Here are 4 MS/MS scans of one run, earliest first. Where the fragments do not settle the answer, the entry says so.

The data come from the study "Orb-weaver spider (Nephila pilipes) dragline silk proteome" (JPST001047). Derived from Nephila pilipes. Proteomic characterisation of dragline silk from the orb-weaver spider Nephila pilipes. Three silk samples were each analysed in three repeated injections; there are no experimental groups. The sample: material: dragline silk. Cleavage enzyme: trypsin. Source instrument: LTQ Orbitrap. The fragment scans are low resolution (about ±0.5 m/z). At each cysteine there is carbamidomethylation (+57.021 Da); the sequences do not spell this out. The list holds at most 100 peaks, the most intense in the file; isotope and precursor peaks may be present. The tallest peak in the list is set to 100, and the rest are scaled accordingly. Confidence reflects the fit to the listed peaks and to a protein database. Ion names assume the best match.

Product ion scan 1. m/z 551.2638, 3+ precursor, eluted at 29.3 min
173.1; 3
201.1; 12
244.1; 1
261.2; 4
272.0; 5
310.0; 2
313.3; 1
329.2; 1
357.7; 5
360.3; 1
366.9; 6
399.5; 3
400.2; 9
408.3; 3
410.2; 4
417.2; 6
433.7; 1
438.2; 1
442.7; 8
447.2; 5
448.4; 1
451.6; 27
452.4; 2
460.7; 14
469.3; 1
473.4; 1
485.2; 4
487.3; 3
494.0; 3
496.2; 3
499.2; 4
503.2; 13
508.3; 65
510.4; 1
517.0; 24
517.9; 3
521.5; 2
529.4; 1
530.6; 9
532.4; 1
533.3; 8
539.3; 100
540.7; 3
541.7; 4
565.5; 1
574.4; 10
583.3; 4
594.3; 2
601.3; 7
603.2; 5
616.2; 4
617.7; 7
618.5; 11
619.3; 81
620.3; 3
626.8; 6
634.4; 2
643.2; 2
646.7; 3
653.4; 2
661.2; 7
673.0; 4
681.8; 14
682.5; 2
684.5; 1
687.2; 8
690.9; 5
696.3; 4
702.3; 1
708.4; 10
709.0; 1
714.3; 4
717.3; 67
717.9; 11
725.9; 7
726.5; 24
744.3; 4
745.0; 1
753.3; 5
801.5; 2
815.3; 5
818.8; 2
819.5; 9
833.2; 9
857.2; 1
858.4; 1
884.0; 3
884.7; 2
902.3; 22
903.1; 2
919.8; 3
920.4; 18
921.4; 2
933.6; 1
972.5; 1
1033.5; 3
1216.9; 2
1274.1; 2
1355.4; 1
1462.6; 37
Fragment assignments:
- y_2+, 261.2
- y_4+, 447.2
- y_6+, 619.3
- y_8+, 819.5
- y_8++, 410.2
- y_10++, 496.2
- y_12++, 583.3
- y_13++, 626.8
- y_15++, 690.9
- y_16++, 726.5
- b_2+, 201.1
- b_3+, 272.0
- b_5+, 400.2
- b_8+, 661.2
- b_10+, 833.2
- b_10++, 417.2
- b_12+, 1033.5
- b_12++, 517.0
- b_14++, 603.2
- b_16++, 696.3
- b_17++, 753.3
- y_6-H2O+, 601.3
- y_11-H2O++, 530.6
- y_15-H2O++, 681.8
- y_16-H2O++, 717.3
- b_10-H2O++, 408.3
- b_12-H2O++, 508.3
- b_14-H2O++, 594.3
- b_17-H2O++, 744.3
- a_2+, 173.1
- b_11-H2O++ or y_9-H2O++, 451.6
- y_9++ or b_11++, 460.7
- b_7+ or y_12-H2O++, 574.4
- b_11-H2O+ or y_9-H2O+, 902.3
- b_11+ or y_9+, 920.4
- y_4+ isotope, 448.4
- y_6+ isotope, 620.3
Leading candidate: AEAGASSSATSIN[Deamidated]GSVNK
ID confidence: 95%

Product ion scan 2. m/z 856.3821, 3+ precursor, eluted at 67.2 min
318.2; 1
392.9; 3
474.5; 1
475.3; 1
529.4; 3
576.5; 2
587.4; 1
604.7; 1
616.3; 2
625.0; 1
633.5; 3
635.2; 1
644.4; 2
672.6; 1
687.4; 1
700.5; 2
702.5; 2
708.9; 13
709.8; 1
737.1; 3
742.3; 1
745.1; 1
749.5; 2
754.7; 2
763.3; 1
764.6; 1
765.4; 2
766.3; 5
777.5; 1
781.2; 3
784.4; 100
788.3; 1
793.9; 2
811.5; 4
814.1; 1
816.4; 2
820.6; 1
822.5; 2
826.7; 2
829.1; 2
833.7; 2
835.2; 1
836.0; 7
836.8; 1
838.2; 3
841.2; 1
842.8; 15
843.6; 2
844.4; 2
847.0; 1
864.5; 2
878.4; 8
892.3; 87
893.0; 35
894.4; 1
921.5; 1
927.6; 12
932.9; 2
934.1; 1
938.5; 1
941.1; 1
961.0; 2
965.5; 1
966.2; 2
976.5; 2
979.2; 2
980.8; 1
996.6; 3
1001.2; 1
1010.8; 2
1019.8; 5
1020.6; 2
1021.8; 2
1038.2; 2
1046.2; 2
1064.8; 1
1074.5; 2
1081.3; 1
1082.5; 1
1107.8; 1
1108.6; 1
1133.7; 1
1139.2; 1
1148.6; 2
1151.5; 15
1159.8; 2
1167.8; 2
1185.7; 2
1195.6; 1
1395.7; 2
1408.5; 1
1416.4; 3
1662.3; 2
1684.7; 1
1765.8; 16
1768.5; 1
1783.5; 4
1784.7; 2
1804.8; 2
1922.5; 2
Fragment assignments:
- y_7+, 784.4
- y_7++, 392.9
- y_9+, 996.6
- y_12++, 708.9
- b_9+, 1151.5
- b_9++, 576.5
- b_13++, 842.8
- b_14++, 892.3
- b_16++, 976.5
- y_7-H2O+, 766.3
- b_13-H2O++, 833.7
- b_14-H2O+, 1765.8
Leading candidate: CRN[Deamidated]PAYCDIPCYLVPASPCPR
ID confidence: 45%
Other possibilities: CR[Deamidated]NPAYCDIPCYLVPASPCPR, probability 40%

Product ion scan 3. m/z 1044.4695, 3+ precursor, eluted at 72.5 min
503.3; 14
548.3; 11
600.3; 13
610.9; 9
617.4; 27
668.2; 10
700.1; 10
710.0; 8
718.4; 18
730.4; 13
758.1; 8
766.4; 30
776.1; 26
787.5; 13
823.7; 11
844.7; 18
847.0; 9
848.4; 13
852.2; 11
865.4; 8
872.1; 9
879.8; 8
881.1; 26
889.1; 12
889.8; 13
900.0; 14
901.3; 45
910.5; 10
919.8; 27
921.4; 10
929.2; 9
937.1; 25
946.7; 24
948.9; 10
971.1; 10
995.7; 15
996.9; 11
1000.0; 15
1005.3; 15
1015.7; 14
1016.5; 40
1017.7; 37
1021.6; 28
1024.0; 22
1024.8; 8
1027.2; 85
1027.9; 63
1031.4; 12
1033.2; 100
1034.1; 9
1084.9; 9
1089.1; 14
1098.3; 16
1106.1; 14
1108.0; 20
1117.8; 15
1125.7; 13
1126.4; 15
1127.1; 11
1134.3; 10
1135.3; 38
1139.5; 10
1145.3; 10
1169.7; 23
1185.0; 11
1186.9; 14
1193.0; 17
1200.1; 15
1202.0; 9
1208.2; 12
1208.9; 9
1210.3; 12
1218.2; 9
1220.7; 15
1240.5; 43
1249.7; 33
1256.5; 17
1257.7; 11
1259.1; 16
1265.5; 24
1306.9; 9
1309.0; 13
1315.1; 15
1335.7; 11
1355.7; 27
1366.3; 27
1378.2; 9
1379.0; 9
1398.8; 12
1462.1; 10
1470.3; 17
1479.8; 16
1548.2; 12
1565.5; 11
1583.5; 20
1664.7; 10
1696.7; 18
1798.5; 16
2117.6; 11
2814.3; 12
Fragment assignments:
- y_5+, 503.3
- y_6+, 617.4
- y_7+, 730.4
- y_8+, 787.5
- y_9+, 844.7
- y_10+, 901.3
- y_11+, 1016.5
- y_13+, 1220.7
- y_13++, 610.9
- y_14+, 1335.7
- y_16++, 776.1
- y_20++, 946.7
- y_23++, 1106.1
- y_25++, 1208.2
- y_26++, 1265.5
- y_29++, 1379.0
- b_10+, 921.4
- b_13+, 1240.5
- b_18++, 848.4
- b_28++, 1315.1
- y_6-NH3+, 600.3
- b_24-H2O++, 1135.3
- b_32-H2O++, 1470.3
- y_19++ or b_19-H2O++, 889.8
- y_24-H2O++ or b_12+, 1125.7
Leading candidate: GFNGGGLNM[Oxidation]GGFDNGGLNTDGFN[Deamidated]GGGLNTGGLR
ID confidence: 98%

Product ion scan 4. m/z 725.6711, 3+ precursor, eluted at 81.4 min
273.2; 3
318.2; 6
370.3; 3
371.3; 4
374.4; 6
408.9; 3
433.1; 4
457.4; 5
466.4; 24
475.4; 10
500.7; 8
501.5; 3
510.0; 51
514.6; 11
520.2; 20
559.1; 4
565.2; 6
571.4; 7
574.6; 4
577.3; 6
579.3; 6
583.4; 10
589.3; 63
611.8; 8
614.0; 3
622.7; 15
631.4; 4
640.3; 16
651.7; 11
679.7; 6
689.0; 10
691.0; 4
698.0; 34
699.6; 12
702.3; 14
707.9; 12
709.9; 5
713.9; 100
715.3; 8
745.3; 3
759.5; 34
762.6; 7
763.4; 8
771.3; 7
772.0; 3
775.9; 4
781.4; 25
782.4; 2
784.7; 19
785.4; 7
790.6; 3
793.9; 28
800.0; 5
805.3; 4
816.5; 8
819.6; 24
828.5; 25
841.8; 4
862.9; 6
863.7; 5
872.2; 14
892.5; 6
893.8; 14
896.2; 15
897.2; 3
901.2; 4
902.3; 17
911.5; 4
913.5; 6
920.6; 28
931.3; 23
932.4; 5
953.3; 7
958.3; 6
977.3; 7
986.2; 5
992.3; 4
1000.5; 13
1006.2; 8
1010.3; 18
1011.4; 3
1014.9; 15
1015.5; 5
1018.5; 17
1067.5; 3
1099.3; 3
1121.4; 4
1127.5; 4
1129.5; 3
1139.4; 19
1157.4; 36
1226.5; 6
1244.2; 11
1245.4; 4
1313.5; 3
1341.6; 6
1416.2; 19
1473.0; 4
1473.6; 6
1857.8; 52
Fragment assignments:
- y_5+, 475.4
- y_6+, 589.3
- y_7+, 702.3
- y_8+, 759.5
- y_9+, 816.5
- y_9++, 408.9
- y_10+, 931.3
- y_10++, 466.4
- y_11+, 1018.5
- y_11++, 510.0
- y_12++, 583.4
- y_13++, 611.8
- y_14++, 640.3
- y_15++, 698.0
- y_16++, 771.3
- y_17++, 800.0
- y_18++, 828.5
- y_19++, 872.2
- y_20+, 1857.8
- y_21++, 986.2
- b_3+, 318.2
- b_4+, 433.1
- b_5+, 520.2
- b_6+, 577.3
- b_8+, 781.4
- b_9+, 896.2
- b_10+, 953.3
- b_11+, 1010.3
- b_12+, 1157.4
- b_12++, 579.3
- b_13++, 622.7
- b_16+, 1473.6
- b_17++, 793.9
- b_22++, 1014.9
- y_6-H2O+, 571.4
- y_10-H2O+, 913.5
- y_11-H2O+, 1000.5
- y_11-H2O++, 500.7
- y_15-H2O++, 689.0
- y_18-H2O++, 819.6
- b_12-H2O+, 1139.4
- b_13-H2O+, 1226.5
- b_14-H2O+, 1341.6
- b_17-H2O++, 784.7
- b_22-H2O++, 1006.2
- b_8+ isotope, 782.4
- b_9+ isotope, 897.2
- y_10+ isotope, 932.4
- b_11+ isotope, 1011.4
Leading candidate: GFLN[Deamidated]SGGFDGGFSN[Deamidated]GGLNTGGLK
ID confidence: 95%